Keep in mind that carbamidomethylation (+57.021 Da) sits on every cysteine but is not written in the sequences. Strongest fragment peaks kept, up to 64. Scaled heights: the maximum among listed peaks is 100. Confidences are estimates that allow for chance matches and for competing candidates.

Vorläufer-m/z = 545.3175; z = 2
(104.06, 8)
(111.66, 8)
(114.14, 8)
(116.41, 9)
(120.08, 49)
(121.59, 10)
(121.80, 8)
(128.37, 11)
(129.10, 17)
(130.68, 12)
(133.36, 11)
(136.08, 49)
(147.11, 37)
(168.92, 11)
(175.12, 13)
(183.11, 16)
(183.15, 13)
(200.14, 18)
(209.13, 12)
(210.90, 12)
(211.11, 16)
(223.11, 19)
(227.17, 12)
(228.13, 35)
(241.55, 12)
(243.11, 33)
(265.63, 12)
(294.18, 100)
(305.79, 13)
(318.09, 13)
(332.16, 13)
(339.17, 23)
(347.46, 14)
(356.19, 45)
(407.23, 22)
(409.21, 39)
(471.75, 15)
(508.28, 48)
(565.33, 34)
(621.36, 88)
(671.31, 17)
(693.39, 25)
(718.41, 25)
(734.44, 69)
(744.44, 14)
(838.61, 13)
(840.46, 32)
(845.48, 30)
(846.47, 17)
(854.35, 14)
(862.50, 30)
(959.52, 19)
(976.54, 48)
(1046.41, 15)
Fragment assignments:
  147.11 y1
  294.18 y2
  409.21 y3
  508.28 y4
  621.36 y5
  734.44 y6
  862.50 y7
  976.54 y8
  228.13 b2
  356.19 b3
  129.10 y1-H2O
  845.48 y7-NH3
  959.52 y8-NH3
  211.11 b2-NH3
  339.17 b3-NH3
  565.33 b5-NH3
  200.14 a2
  227.17 LL internal
  243.11 NQ internal
  120.08 Imm-F
Rank 1: INQLLVDFK
Match probability: 99%
Formula: C51H84N12O14 | Monoisotopic mass: 1088.6230 Da | Error: -2.3 ppm | Bond coverage: 8 of 8 | Taxon: Flavobacterium johnsoniae | Observed mass: 1088.620 Da | Order not fixed by the main ion series: none

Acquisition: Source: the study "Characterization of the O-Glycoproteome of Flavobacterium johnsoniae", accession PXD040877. The analysed material came from Flavobacterium johnsoniae UW101. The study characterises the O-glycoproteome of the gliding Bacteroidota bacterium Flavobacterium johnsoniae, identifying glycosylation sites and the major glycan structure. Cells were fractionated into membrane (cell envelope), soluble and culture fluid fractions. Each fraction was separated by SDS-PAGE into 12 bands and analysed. Conditions of this sample: strain: UW101; extract: SDS-PAGE gel bands, trypsin digest. Enzymatic digestion was performed using trypsin. Acquisition instrument: Orbitrap Fusion Lumos.